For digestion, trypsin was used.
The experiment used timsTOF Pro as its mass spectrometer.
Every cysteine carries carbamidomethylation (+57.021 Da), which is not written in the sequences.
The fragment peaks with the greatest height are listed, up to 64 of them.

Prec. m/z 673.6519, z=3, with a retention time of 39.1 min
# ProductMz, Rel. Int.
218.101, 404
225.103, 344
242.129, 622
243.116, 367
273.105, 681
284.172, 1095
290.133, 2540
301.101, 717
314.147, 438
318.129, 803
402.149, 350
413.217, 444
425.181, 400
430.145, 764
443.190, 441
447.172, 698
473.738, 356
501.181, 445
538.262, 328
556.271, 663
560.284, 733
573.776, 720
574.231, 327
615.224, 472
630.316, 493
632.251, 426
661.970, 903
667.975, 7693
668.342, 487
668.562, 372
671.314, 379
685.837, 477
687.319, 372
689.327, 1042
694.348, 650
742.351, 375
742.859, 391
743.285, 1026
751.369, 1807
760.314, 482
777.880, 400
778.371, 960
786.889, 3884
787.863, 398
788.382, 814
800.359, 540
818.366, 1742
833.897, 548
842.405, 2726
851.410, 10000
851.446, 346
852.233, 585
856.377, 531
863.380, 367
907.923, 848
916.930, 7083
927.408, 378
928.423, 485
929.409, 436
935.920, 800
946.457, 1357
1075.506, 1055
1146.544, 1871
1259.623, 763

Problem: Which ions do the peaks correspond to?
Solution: 284.172 y2, 290.133 a2, 314.147 internal-ANQ, 318.129 b2, 413.217 y3, 443.190 internal-EANQ, 447.172 b3, 473.738 y7++, 538.262 y8++, 560.284 y4, 573.776 y9++, 615.224 b5-NH3, 630.316 y10++, 632.251 b5, 667.975 prec-NH3+++, 671.314 y5-H2O, 685.837 y11-NH3++, 689.327 y5, 694.348 y11++, 742.859 y12-NH3++, 743.285 b6-NH3, 751.369 y12++, 760.314 b6, 777.880 y13-H2O++, 778.371 y13-NH3++, 786.889 y13++, 800.359 y6-H2O, 818.366 y6, 842.405 y14-H2O++, 851.410 y14++, 907.923 y15-H2O++, 916.930 y15++, 927.408 b8-NH3, 946.457 y7, 1075.506 y8, 1146.544 y9, 1259.623 y10

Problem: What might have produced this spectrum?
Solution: WMEANQLAEKEEFEHK (0.99)

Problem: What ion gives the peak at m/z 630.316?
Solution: The ion y10++ gives the peak at m/z 630.316; it corresponds to the last 10 residues (LAEKEEFEHK), charge 2+.

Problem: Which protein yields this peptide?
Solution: Heat shock protein 70 (BJG266_LOCUS16917, A0A814QDR6, Adineta steineri), residues 581 to 596; number of other genes with the same peptide: 1.

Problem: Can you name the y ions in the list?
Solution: y2, y3, y4, y5, y6, y7, y8, y9, y10, y11, y12, y13, y14 and y15.

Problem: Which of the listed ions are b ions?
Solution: b2, b3, b5 and b6.